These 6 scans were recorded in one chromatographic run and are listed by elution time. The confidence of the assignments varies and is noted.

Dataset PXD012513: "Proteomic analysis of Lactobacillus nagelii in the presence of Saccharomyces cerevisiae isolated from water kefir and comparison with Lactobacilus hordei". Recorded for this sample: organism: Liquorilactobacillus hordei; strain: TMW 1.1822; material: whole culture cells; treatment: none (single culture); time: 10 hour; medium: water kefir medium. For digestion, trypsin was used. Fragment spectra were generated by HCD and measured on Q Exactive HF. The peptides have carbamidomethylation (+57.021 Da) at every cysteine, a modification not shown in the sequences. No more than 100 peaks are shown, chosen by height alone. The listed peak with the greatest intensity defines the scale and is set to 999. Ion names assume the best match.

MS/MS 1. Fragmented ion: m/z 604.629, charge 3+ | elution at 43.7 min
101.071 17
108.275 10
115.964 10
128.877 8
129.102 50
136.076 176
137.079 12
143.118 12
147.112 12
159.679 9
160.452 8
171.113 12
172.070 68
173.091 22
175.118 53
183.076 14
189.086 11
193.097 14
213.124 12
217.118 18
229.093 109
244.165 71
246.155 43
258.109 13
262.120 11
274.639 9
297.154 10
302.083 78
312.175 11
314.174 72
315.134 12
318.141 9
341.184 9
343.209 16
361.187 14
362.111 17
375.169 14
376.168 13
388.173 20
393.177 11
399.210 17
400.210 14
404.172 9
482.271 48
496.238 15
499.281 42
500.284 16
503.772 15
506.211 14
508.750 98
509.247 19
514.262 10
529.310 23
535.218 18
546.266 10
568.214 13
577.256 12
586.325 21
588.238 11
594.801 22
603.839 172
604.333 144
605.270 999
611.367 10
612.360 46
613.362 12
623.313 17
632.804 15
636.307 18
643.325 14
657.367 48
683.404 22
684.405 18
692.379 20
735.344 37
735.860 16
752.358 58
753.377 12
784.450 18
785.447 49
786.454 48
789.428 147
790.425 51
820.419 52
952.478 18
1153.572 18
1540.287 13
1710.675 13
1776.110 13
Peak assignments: no ion series assigned
ID: unidentified

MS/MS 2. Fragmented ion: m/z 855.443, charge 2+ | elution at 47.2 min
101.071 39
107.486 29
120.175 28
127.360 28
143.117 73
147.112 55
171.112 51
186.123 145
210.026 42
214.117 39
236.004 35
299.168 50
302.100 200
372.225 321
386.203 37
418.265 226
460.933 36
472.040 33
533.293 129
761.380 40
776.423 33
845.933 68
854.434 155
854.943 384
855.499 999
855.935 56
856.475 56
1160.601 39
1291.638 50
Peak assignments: no ion series assigned
ID: unassigned

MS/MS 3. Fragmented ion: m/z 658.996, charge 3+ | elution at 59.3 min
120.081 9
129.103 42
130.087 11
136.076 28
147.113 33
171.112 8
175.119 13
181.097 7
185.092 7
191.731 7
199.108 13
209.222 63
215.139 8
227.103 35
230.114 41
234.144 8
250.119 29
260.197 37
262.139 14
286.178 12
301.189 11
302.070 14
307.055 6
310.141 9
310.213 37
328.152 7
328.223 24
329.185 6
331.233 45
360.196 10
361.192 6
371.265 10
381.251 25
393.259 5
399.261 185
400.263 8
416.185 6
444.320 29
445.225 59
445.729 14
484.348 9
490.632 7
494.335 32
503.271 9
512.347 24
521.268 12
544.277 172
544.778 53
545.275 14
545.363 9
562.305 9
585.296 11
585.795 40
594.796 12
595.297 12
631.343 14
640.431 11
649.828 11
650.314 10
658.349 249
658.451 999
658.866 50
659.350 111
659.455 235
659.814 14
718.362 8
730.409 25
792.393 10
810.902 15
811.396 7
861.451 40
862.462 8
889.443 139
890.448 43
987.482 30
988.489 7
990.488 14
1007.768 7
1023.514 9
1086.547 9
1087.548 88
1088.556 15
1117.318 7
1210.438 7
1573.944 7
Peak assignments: 147.11 -> y1; 562.31 -> y5; 792.39 -> y7; 889.44 -> y8; 445.23 -> y8 2+; 301.19 -> b3; 987.48 -> b10; 1086.55 -> b11; 129.10 -> y1-H2O; 130.09 -> y1-NH3; 286.18 -> internal-ATL; 310.14 -> internal-PTE-H2O; 328.15 -> internal-PTE; 445.73 -> y8 2+ 13C; 890.45 -> y8 13C; 988.49 -> b10 13C
ID: AKTATLDDNGVPTEAGWTK (90%)

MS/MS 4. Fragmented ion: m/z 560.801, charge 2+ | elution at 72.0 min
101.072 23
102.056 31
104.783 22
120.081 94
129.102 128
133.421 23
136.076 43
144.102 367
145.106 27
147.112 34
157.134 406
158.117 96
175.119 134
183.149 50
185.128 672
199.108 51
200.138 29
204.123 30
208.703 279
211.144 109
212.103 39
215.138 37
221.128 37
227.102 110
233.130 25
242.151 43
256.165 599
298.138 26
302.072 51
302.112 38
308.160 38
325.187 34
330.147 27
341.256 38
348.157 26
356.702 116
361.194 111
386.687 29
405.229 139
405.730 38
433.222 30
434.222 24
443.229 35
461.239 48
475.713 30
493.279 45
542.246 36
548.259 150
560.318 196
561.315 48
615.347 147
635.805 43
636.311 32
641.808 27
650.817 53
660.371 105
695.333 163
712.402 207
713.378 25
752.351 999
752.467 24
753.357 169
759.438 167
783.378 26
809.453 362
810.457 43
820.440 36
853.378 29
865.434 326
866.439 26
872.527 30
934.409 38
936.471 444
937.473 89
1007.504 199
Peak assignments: no ion series assigned
ID: no peptide assigned

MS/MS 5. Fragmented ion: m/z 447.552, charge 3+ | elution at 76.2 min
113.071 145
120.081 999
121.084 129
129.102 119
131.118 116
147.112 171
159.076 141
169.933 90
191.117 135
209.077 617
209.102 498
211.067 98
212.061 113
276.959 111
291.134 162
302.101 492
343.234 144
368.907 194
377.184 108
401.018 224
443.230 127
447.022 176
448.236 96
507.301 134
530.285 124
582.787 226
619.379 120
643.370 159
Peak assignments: no ion series assigned
ID: no confident match

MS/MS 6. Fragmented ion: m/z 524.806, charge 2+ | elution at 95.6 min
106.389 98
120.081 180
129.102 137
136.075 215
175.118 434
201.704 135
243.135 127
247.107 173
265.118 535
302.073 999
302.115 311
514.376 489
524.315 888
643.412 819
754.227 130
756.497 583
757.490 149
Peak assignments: 175.12 -> y1; 514.38 -> y4; 643.41 -> y5; 756.50 -> y6; 265.12 -> a2; 243.14 -> internal-IE; 136.08 -> imm(Y)
ID: EYIELLLR (90%)